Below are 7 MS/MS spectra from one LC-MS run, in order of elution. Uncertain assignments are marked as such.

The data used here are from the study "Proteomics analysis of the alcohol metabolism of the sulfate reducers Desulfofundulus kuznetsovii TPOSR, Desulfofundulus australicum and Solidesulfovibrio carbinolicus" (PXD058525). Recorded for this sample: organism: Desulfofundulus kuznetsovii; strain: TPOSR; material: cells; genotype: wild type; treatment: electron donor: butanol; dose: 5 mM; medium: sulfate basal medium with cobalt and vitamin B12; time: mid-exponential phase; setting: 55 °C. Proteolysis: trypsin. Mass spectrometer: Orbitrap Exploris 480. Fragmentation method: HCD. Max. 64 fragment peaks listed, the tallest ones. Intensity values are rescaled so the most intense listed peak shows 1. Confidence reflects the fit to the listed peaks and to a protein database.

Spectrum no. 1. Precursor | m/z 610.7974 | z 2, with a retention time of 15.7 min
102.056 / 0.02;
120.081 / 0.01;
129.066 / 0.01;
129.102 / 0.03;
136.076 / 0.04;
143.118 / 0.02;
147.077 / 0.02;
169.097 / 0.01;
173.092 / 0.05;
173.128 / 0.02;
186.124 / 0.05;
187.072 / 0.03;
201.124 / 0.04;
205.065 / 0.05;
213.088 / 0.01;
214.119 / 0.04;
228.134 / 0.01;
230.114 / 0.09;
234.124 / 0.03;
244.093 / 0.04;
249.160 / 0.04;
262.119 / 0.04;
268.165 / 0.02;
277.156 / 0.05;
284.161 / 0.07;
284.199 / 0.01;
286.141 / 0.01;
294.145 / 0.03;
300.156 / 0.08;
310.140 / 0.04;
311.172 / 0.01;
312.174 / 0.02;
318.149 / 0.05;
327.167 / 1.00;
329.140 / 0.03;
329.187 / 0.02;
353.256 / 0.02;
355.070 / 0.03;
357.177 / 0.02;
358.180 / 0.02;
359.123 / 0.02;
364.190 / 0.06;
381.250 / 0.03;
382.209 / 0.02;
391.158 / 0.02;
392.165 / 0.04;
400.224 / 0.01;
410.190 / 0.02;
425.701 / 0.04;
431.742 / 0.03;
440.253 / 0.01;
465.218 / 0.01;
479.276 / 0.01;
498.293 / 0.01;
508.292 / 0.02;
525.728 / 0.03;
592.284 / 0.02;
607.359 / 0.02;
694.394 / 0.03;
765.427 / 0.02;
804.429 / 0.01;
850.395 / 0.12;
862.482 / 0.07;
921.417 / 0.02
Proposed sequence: AGDDPASVVYAR
Match confidence: 85%
Peak assignments:
102.056 / 0.02 unknown;
120.081 / 0.01 unknown;
129.066 / 0.01 b2;
129.102 / 0.03 unknown;
136.076 / 0.04 imm Y;
143.118 / 0.02 unknown;
147.077 / 0.02 unknown;
169.097 / 0.01 unknown;
173.092 / 0.05 unknown;
173.128 / 0.02 unknown;
186.124 / 0.05 unknown;
187.072 / 0.03 unknown;
201.124 / 0.04 unknown;
205.065 / 0.05 unknown;
213.088 / 0.01 unknown;
214.119 / 0.04 unknown;
228.134 / 0.01 unknown;
230.114 / 0.09 unknown;
234.124 / 0.03 unknown;
244.093 / 0.04 b3;
249.160 / 0.04 unknown;
262.119 / 0.04 unknown;
268.165 / 0.02 unknown;
277.156 / 0.05 unknown;
284.161 / 0.07 unknown;
284.199 / 0.01 unknown;
286.141 / 0.01 unknown;
294.145 / 0.03 unknown;
300.156 / 0.08 unknown;
310.140 / 0.04 unknown;
311.172 / 0.01 unknown;
312.174 / 0.02 unknown;
318.149 / 0.05 unknown;
327.167 / 1.00 unknown;
329.140 / 0.03 unknown;
329.187 / 0.02 unknown;
353.256 / 0.02 unknown;
355.070 / 0.03 unknown;
357.177 / 0.02 unknown;
358.180 / 0.02 unknown;
359.123 / 0.02 b4;
364.190 / 0.06 unknown;
381.250 / 0.03 unknown;
382.209 / 0.02 unknown;
391.158 / 0.02 unknown;
392.165 / 0.04 unknown;
400.224 / 0.01 unknown;
410.190 / 0.02 unknown;
425.701 / 0.04 unknown;
431.742 / 0.03 y8^2+;
440.253 / 0.01 unknown;
465.218 / 0.01 unknown;
479.276 / 0.01 unknown;
498.293 / 0.01 unknown;
508.292 / 0.02 y4;
525.728 / 0.03 unknown;
592.284 / 0.02 unknown;
607.359 / 0.02 y5;
694.394 / 0.03 y6;
765.427 / 0.02 y7;
804.429 / 0.01 unknown;
850.395 / 0.12 unknown;
862.482 / 0.07 y8;
921.417 / 0.02 unknown

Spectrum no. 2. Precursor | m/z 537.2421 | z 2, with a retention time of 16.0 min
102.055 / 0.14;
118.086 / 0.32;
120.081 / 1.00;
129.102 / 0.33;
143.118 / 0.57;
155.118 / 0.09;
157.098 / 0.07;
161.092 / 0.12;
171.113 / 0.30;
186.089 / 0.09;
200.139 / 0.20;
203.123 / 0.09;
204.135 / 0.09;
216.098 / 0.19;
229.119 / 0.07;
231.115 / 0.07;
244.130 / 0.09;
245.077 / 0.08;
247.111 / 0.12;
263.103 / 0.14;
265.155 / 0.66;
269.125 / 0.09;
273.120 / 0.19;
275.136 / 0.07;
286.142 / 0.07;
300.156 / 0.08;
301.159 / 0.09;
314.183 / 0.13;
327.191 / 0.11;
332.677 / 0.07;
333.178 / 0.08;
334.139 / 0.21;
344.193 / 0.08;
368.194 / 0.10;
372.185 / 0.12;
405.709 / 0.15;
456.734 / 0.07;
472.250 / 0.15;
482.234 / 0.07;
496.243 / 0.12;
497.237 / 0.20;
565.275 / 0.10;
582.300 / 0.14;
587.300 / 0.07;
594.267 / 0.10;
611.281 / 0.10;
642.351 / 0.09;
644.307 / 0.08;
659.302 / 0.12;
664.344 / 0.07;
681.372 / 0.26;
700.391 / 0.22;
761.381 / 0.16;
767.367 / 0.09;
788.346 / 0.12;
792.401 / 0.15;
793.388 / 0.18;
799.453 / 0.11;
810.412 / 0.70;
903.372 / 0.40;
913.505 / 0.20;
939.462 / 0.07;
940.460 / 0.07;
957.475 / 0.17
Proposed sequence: GLDEYYEGK
Match confidence: 90%
Peak assignments:
102.055 / 0.14 imm E;
118.086 / 0.32 unknown;
120.081 / 1.00 unknown;
129.102 / 0.33 y1-H2O;
143.118 / 0.57 a2;
155.118 / 0.09 unknown;
157.098 / 0.07 unknown;
161.092 / 0.12 unknown;
171.113 / 0.30 b2;
186.089 / 0.09 unknown;
200.139 / 0.20 unknown;
203.123 / 0.09 unknown;
204.135 / 0.09 y2;
216.098 / 0.19 unknown;
229.119 / 0.07 unknown;
231.115 / 0.07 unknown;
244.130 / 0.09 unknown;
245.077 / 0.08 unknown;
247.111 / 0.12 unknown;
263.103 / 0.14 unknown;
265.155 / 0.66 unknown;
269.125 / 0.09 unknown;
273.120 / 0.19 unknown;
275.136 / 0.07 unknown;
286.142 / 0.07 b3;
300.156 / 0.08 unknown;
301.159 / 0.09 unknown;
314.183 / 0.13 unknown;
327.191 / 0.11 unknown;
332.677 / 0.07 unknown;
333.178 / 0.08 y3;
334.139 / 0.21 unknown;
344.193 / 0.08 unknown;
368.194 / 0.10 unknown;
372.185 / 0.12 unknown;
405.709 / 0.15 unknown;
456.734 / 0.07 unknown;
472.250 / 0.15 unknown;
482.234 / 0.07 unknown;
496.243 / 0.12 y4;
497.237 / 0.20 unknown;
565.275 / 0.10 unknown;
582.300 / 0.14 unknown;
587.300 / 0.07 unknown;
594.267 / 0.10 unknown;
611.281 / 0.10 unknown;
642.351 / 0.09 unknown;
644.307 / 0.08 unknown;
659.302 / 0.12 y5;
664.344 / 0.07 unknown;
681.372 / 0.26 unknown;
700.391 / 0.22 unknown;
761.381 / 0.16 unknown;
767.367 / 0.09 unknown;
788.346 / 0.12 y6;
792.401 / 0.15 unknown;
793.388 / 0.18 unknown;
799.453 / 0.11 unknown;
810.412 / 0.70 unknown;
903.372 / 0.40 y7;
913.505 / 0.20 unknown;
939.462 / 0.07 unknown;
940.460 / 0.07 unknown;
957.475 / 0.17 unknown

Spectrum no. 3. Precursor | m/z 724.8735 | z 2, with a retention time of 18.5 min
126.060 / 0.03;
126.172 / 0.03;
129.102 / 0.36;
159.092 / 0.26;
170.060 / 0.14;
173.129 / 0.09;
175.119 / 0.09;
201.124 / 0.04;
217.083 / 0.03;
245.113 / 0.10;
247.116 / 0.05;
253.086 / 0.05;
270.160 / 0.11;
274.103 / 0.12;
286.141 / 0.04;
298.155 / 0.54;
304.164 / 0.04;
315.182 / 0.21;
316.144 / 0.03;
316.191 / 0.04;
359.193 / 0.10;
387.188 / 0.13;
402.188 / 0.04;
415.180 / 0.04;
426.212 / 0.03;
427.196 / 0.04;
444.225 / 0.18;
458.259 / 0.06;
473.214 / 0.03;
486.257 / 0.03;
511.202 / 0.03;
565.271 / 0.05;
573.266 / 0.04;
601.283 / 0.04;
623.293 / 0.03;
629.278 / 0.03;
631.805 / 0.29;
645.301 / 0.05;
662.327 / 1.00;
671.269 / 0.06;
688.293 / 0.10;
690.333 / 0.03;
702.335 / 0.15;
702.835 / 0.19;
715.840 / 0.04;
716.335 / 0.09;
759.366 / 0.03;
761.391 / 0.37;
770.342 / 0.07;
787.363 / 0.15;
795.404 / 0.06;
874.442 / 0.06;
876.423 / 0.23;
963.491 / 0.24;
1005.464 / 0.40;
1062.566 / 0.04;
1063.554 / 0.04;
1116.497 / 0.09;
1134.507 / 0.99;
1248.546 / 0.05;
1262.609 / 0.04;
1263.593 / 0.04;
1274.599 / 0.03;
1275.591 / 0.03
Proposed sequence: SEGIVPAPESAHAIA
Match confidence: 60%
Peak assignments:
126.060 / 0.03 unknown;
126.172 / 0.03 unknown;
129.102 / 0.36 unknown;
159.092 / 0.26 unknown;
170.060 / 0.14 unknown;
173.129 / 0.09 unknown;
175.119 / 0.09 unknown;
201.124 / 0.04 unknown;
217.083 / 0.03 b2;
245.113 / 0.10 unknown;
247.116 / 0.05 unknown;
253.086 / 0.05 unknown;
270.160 / 0.11 unknown;
274.103 / 0.12 b3;
286.141 / 0.04 unknown;
298.155 / 0.54 unknown;
304.164 / 0.04 unknown;
315.182 / 0.21 unknown;
316.144 / 0.03 unknown;
316.191 / 0.04 unknown;
359.193 / 0.10 a4;
387.188 / 0.13 b4;
402.188 / 0.04 unknown;
415.180 / 0.04 unknown;
426.212 / 0.03 unknown;
427.196 / 0.04 unknown;
444.225 / 0.18 unknown;
458.259 / 0.06 a5;
473.214 / 0.03 unknown;
486.257 / 0.03 b5;
511.202 / 0.03 unknown;
565.271 / 0.05 unknown;
573.266 / 0.04 unknown;
601.283 / 0.04 unknown;
623.293 / 0.03 unknown;
629.278 / 0.03 unknown;
631.805 / 0.29 unknown;
645.301 / 0.05 unknown;
662.327 / 1.00 unknown;
671.269 / 0.06 unknown;
688.293 / 0.10 unknown;
690.333 / 0.03 unknown;
702.335 / 0.15 unknown;
702.835 / 0.19 unknown;
715.840 / 0.04 unknown;
716.335 / 0.09 unknown;
759.366 / 0.03 unknown;
761.391 / 0.37 unknown;
770.342 / 0.07 unknown;
787.363 / 0.15 unknown;
795.404 / 0.06 y8;
874.442 / 0.06 unknown;
876.423 / 0.23 unknown;
963.491 / 0.24 y10;
1005.464 / 0.40 unknown;
1062.566 / 0.04 y11;
1063.554 / 0.04 unknown;
1116.497 / 0.09 unknown;
1134.507 / 0.99 unknown;
1248.546 / 0.05 unknown;
1262.609 / 0.04 unknown;
1263.593 / 0.04 unknown;
1274.599 / 0.03 unknown;
1275.591 / 0.03 unknown

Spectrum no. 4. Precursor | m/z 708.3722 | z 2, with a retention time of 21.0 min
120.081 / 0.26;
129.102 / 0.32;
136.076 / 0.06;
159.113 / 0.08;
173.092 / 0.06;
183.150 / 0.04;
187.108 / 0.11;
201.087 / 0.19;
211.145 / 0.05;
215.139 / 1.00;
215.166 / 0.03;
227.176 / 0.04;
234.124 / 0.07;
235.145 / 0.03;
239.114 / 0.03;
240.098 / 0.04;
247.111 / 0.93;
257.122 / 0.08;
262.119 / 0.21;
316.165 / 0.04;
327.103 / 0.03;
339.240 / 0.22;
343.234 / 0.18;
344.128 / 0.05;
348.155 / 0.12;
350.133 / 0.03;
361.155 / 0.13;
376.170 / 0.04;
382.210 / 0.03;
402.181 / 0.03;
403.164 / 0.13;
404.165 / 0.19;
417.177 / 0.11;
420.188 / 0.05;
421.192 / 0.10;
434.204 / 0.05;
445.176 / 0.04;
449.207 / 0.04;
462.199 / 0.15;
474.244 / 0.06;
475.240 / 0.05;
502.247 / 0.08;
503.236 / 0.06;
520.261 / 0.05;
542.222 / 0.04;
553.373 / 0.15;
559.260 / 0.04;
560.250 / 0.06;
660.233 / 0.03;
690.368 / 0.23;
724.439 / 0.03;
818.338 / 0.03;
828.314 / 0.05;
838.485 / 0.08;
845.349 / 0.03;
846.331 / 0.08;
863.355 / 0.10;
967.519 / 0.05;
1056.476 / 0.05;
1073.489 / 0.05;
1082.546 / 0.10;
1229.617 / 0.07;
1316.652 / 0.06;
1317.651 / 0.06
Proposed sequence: VSFDENGNPIKPV
Match confidence: 90%
Peak assignments:
120.081 / 0.26 imm F;
129.102 / 0.32 unknown;
136.076 / 0.06 unknown;
159.113 / 0.08 a2;
173.092 / 0.06 unknown;
183.150 / 0.04 unknown;
187.108 / 0.11 b2;
201.087 / 0.19 unknown;
211.145 / 0.05 unknown;
215.139 / 1.00 y2;
215.166 / 0.03 unknown;
227.176 / 0.04 unknown;
234.124 / 0.07 unknown;
235.145 / 0.03 unknown;
239.114 / 0.03 unknown;
240.098 / 0.04 unknown;
247.111 / 0.93 unknown;
257.122 / 0.08 unknown;
262.119 / 0.21 unknown;
316.165 / 0.04 b3-H2O;
327.103 / 0.03 unknown;
339.240 / 0.22 internal PIK;
343.234 / 0.18 y3;
344.128 / 0.05 unknown;
348.155 / 0.12 unknown;
350.133 / 0.03 internal SFD;
361.155 / 0.13 unknown;
376.170 / 0.04 unknown;
382.210 / 0.03 internal GNPI;
402.181 / 0.03 unknown;
403.164 / 0.13 unknown;
404.165 / 0.19 unknown;
417.177 / 0.11 unknown;
420.188 / 0.05 unknown;
421.192 / 0.10 unknown;
434.204 / 0.05 unknown;
445.176 / 0.04 unknown;
449.207 / 0.04 b4;
462.199 / 0.15 unknown;
474.244 / 0.06 unknown;
475.240 / 0.05 unknown;
502.247 / 0.08 unknown;
503.236 / 0.06 unknown;
520.261 / 0.05 unknown;
542.222 / 0.04 unknown;
553.373 / 0.15 y5;
559.260 / 0.04 unknown;
560.250 / 0.06 unknown;
660.233 / 0.03 unknown;
690.368 / 0.23 unknown;
724.439 / 0.03 y7;
818.338 / 0.03 unknown;
828.314 / 0.05 unknown;
838.485 / 0.08 y8;
845.349 / 0.03 b8-H2O;
846.331 / 0.08 b8-NH3;
863.355 / 0.10 b8;
967.519 / 0.05 y9;
1056.476 / 0.05 b10-NH3;
1073.489 / 0.05 b10;
1082.546 / 0.10 y10;
1229.617 / 0.07 y11;
1316.652 / 0.06 y12;
1317.651 / 0.06 y12 isotope

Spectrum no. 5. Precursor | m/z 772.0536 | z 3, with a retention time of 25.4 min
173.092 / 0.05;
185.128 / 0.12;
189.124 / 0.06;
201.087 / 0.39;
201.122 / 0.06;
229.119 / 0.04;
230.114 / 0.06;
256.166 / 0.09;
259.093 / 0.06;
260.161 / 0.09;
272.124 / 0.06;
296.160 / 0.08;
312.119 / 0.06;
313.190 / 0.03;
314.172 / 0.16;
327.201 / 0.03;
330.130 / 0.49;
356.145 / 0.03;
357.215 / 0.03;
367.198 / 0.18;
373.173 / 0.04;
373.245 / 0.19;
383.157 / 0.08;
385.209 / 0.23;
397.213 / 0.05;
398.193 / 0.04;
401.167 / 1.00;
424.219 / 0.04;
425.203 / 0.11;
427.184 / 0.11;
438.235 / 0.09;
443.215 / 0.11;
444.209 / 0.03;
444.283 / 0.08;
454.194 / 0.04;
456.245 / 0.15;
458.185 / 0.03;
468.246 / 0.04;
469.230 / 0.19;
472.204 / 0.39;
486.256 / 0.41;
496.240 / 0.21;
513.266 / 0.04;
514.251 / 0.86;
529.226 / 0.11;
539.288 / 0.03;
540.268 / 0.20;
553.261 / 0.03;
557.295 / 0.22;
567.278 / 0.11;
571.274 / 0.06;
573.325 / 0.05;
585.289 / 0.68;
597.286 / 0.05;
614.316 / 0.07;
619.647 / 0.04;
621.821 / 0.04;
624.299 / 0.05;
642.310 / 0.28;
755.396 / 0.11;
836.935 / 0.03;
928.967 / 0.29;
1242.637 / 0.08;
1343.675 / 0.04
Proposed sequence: EVTQPSTEVTPEDVQKELER
Match confidence: 50%
Peak assignments:
173.092 / 0.05 unknown;
185.128 / 0.12 unknown;
189.124 / 0.06 unknown;
201.087 / 0.39 unknown;
201.122 / 0.06 a2;
229.119 / 0.04 b2;
230.114 / 0.06 unknown;
256.166 / 0.09 unknown;
259.093 / 0.06 unknown;
260.161 / 0.09 unknown;
272.124 / 0.06 unknown;
296.160 / 0.08 unknown;
312.119 / 0.06 unknown;
313.190 / 0.03 unknown;
314.172 / 0.16 unknown;
327.201 / 0.03 unknown;
330.130 / 0.49 unknown;
356.145 / 0.03 unknown;
357.215 / 0.03 unknown;
367.198 / 0.18 unknown;
373.173 / 0.04 unknown;
373.245 / 0.19 unknown;
383.157 / 0.08 unknown;
385.209 / 0.23 unknown;
397.213 / 0.05 unknown;
398.193 / 0.04 unknown;
401.167 / 1.00 unknown;
424.219 / 0.04 unknown;
425.203 / 0.11 unknown;
427.184 / 0.11 unknown;
438.235 / 0.09 unknown;
443.215 / 0.11 unknown;
444.209 / 0.03 unknown;
444.283 / 0.08 unknown;
454.194 / 0.04 unknown;
456.245 / 0.15 unknown;
458.185 / 0.03 unknown;
468.246 / 0.04 unknown;
469.230 / 0.19 unknown;
472.204 / 0.39 unknown;
486.256 / 0.41 unknown;
496.240 / 0.21 unknown;
513.266 / 0.04 unknown;
514.251 / 0.86 unknown;
529.226 / 0.11 unknown;
539.288 / 0.03 unknown;
540.268 / 0.20 unknown;
553.261 / 0.03 unknown;
557.295 / 0.22 unknown;
567.278 / 0.11 unknown;
571.274 / 0.06 unknown;
573.325 / 0.05 unknown;
585.289 / 0.68 unknown;
597.286 / 0.05 unknown;
614.316 / 0.07 a6;
619.647 / 0.04 unknown;
621.821 / 0.04 y10^2+;
624.299 / 0.05 b6-H2O;
642.310 / 0.28 b6;
755.396 / 0.11 unknown;
836.935 / 0.03 unknown;
928.967 / 0.29 y16^2+;
1242.637 / 0.08 y10;
1343.675 / 0.04 y11

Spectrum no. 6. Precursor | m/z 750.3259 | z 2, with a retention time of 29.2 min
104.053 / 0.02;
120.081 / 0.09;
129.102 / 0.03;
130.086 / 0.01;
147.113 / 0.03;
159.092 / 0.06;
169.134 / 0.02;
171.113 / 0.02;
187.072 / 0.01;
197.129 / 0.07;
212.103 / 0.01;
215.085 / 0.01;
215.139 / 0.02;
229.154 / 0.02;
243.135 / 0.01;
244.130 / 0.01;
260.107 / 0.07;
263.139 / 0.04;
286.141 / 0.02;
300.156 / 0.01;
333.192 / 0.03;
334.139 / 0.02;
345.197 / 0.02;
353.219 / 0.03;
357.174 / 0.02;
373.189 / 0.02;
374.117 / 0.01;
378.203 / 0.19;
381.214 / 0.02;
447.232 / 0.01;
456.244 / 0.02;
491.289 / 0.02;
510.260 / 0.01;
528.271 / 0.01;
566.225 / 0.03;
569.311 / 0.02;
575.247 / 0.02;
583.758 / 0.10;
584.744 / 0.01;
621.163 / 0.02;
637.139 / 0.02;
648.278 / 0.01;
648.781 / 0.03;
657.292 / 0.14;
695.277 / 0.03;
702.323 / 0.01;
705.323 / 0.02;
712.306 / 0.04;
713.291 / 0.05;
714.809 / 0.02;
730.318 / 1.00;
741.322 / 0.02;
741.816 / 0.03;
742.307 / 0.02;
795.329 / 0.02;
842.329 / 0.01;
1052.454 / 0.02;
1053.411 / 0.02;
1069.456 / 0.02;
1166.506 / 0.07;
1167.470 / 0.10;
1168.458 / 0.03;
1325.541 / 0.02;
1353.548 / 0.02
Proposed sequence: ADFPNLDEENWK with a sodium ion in place of a proton (+21.982 Da) (unlocalised)
Match confidence: 90%
Peak assignments:
104.053 / 0.02 unknown;
120.081 / 0.09 imm F;
129.102 / 0.03 y1-H2O;
130.086 / 0.01 y1-NH3;
147.113 / 0.03 y1;
159.092 / 0.06 imm W;
169.134 / 0.02 unknown;
171.113 / 0.02 unknown;
187.072 / 0.01 b2;
197.129 / 0.07 unknown;
212.103 / 0.01 unknown;
215.085 / 0.01 unknown;
215.139 / 0.02 unknown;
229.154 / 0.02 unknown;
243.135 / 0.01 unknown;
244.130 / 0.01 unknown;
260.107 / 0.07 unknown;
263.139 / 0.04 unknown;
286.141 / 0.02 unknown;
300.156 / 0.01 unknown;
333.192 / 0.03 y2;
334.139 / 0.02 b3;
345.197 / 0.02 unknown;
353.219 / 0.03 unknown;
357.174 / 0.02 unknown;
373.189 / 0.02 unknown;
374.117 / 0.01 unknown;
378.203 / 0.19 unknown;
381.214 / 0.02 unknown;
447.232 / 0.01 y3;
456.244 / 0.02 unknown;
491.289 / 0.02 unknown;
510.260 / 0.01 unknown;
528.271 / 0.01 unknown;
566.225 / 0.03 unknown;
569.311 / 0.02 unknown;
575.247 / 0.02 y9-NH3^2+;
583.758 / 0.10 y9^2+;
584.744 / 0.01 unknown;
621.163 / 0.02 unknown;
637.139 / 0.02 unknown;
648.278 / 0.01 y10-H2O^2+;
648.781 / 0.03 y10-NH3^2+;
657.292 / 0.14 y10^2+;
695.277 / 0.03 unknown;
702.323 / 0.01 unknown;
705.323 / 0.02 y5;
712.306 / 0.04 unknown;
713.291 / 0.05 unknown;
714.809 / 0.02 y11^2+;
730.318 / 1.00 unknown;
741.322 / 0.02 parent-H2O^2+;
741.816 / 0.03 parent-NH3^2+;
742.307 / 0.02 unknown;
795.329 / 0.02 b7;
842.329 / 0.01 y6;
1052.454 / 0.02 unknown;
1053.411 / 0.02 b9;
1069.456 / 0.02 y8;
1166.506 / 0.07 y9;
1167.470 / 0.10 b10;
1168.458 / 0.03 unknown;
1325.541 / 0.02 a11;
1353.548 / 0.02 b11

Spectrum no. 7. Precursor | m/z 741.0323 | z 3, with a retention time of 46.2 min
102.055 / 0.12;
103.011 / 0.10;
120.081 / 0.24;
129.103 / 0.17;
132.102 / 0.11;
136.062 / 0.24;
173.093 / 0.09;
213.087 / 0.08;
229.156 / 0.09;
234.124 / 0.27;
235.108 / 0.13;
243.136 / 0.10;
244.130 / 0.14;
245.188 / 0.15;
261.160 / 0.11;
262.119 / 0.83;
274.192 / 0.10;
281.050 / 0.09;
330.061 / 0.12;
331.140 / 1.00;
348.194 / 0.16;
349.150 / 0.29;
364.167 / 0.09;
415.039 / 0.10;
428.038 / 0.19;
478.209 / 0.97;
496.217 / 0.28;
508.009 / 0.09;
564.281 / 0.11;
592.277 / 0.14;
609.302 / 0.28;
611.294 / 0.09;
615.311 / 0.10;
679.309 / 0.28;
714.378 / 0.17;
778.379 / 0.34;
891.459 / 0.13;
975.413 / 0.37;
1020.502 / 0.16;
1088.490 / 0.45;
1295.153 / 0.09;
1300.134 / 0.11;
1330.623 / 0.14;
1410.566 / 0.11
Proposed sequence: KADMVDDAELLELVEM[Oxidation]EVR
Match confidence: 90%
Peak assignments:
102.055 / 0.12 imm E;
103.011 / 0.10 unknown;
120.081 / 0.24 unknown;
129.103 / 0.17 unknown;
132.102 / 0.11 unknown;
136.062 / 0.24 unknown;
173.093 / 0.09 unknown;
213.087 / 0.08 unknown;
229.156 / 0.09 unknown;
234.124 / 0.27 unknown;
235.108 / 0.13 unknown;
243.136 / 0.10 unknown;
244.130 / 0.14 unknown;
245.188 / 0.15 unknown;
261.160 / 0.11 unknown;
262.119 / 0.83 unknown;
274.192 / 0.10 y2;
281.050 / 0.09 unknown;
330.061 / 0.12 unknown;
331.140 / 1.00 unknown;
348.194 / 0.16 unknown;
349.150 / 0.29 unknown;
364.167 / 0.09 unknown;
415.039 / 0.10 unknown;
428.038 / 0.19 unknown;
478.209 / 0.97 unknown;
496.217 / 0.28 unknown;
508.009 / 0.09 unknown;
564.281 / 0.11 unknown;
592.277 / 0.14 b11-H2O^2+;
609.302 / 0.28 unknown;
611.294 / 0.09 unknown;
615.311 / 0.10 y5-CH4SO;
679.309 / 0.28 y5;
714.378 / 0.17 y6-CH4SO;
778.379 / 0.34 y6;
891.459 / 0.13 y7;
975.413 / 0.37 b9;
1020.502 / 0.16 y8;
1088.490 / 0.45 b10;
1295.153 / 0.09 unknown;
1300.134 / 0.11 unknown;
1330.623 / 0.14 b12;
1410.566 / 0.11 unknown